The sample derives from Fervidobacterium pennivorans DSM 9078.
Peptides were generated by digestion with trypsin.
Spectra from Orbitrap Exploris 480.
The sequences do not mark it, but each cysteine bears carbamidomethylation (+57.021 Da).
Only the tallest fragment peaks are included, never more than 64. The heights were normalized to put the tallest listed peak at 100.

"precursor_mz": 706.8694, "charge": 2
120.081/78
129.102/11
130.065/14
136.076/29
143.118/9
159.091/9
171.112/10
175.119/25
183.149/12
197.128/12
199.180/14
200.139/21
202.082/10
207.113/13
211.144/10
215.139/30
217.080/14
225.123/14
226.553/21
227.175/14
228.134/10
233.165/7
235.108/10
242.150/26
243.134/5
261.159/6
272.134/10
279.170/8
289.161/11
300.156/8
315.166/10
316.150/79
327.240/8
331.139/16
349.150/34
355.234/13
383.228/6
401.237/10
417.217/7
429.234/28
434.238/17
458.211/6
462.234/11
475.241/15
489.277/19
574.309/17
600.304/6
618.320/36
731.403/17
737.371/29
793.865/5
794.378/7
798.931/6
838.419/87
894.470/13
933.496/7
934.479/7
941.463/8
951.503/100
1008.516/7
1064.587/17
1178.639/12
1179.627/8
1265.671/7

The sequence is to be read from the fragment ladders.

The precursor's neutral mass is 1411.724 Da, given m/z 706.8694 and charge 2+.

y ions, from the C-terminus, starting at water plus a proton (19.018):
y1 175.119: +156.101 = R
y2 289.161: +114.042 = N
y3 475.241: +186.080 = W
y4 574.309: +99.068 = V
y5 737.371: +163.062 = Y
y6 838.419: +101.048 = T
y7 951.503: +113.084 = L/I
y8 1064.587: +113.084 = L/I
y9 1178.639: +114.052 = N
y10 1265.671: +87.032 = S
From the final y ion to the whole peptide (MH+): 147.06 = F

From a start of one proton (1.007), the b ions read from the N-terminal end:
b2 235.108: +234.101 = a gap that may be A + Y, or F + S, or H + P (this step gives no order)
b3 349.150: +114.042 = N
b4 462.234: +113.084 = L/I

The peptide comes out as FSNILTYVWNR, calculated mass 1411.725 Da. These steps cannot tell L from I.

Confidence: very high
Labelled peaks: 175.119 = y_1, 289.161 = y_2, 475.241 = y_3, 574.309 = y_4, 737.371 = y_5, 838.419 = y_6, 951.503 = y_7, 1064.587 = y_8, 1178.639 = y_9, 1265.671 = y_10, 235.108 = b_2, 349.150 = b_3, 462.234 = b_4, 272.134 = y_2-NH3, 458.211 = y_3-NH3, 933.496 = y_7-H2O, 934.479 = y_7-NH3, 331.139 = b_3-H2O, 207.113 = a_2, 434.238 = a_4, 197.128 = LT-H2O internal, 199.180 = IL-CO internal, 200.139 = NI-CO internal, 202.082 = SN internal, 215.139 = LT internal, 227.175 = IL internal, 228.134 = NI internal, 315.166 = SNI internal, 120.081 = immonium F, 136.076 = immonium Y, 159.091 = immonium W